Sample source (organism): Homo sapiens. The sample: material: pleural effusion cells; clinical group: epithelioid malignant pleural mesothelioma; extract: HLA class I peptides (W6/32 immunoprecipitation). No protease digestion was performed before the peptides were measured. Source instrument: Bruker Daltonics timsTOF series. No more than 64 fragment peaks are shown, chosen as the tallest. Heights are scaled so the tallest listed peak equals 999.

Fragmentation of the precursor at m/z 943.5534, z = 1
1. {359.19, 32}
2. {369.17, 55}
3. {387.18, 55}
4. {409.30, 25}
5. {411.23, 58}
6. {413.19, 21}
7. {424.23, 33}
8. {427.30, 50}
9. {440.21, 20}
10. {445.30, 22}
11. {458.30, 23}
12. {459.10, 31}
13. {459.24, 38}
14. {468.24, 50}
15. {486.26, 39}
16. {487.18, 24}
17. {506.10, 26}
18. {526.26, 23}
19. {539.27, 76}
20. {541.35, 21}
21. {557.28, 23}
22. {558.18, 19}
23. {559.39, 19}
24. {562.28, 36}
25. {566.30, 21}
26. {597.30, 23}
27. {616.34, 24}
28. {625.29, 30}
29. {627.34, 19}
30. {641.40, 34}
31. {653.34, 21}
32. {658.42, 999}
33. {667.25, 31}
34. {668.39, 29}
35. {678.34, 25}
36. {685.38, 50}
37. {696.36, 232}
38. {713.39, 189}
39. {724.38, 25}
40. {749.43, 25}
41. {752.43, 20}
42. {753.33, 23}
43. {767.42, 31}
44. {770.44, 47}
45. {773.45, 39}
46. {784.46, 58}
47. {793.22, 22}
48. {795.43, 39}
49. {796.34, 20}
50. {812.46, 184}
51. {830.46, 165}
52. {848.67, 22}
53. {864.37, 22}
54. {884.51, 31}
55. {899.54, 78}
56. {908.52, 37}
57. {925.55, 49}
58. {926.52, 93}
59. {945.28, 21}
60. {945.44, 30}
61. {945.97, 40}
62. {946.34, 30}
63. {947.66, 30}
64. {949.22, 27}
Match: VADTVARVL (near certain, 99%)
PTMs: none
Explained intensity: 62%
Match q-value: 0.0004
Protein's organism: Homo sapiens
Fragment matches: {"359.19": "a4+", "369.17": "b4-H2O+", "387.18": "b4+", "458.30": "y4+", "468.24": "b5-H2O+", "486.26": "b5+", "539.27": "b6-H2O+", "557.28": "b6+", "641.40": "y6-NH3+", "658.42": "y6+", "685.38": "a7+", "696.36": "b7-NH3+", "713.39": "b7+", "773.45": "y7+", "784.46": "a8+", "795.43": "b8-NH3+", "812.46": "b8+", "925.55": "precursor-H2O+", "926.52": "precursor-NH3+"}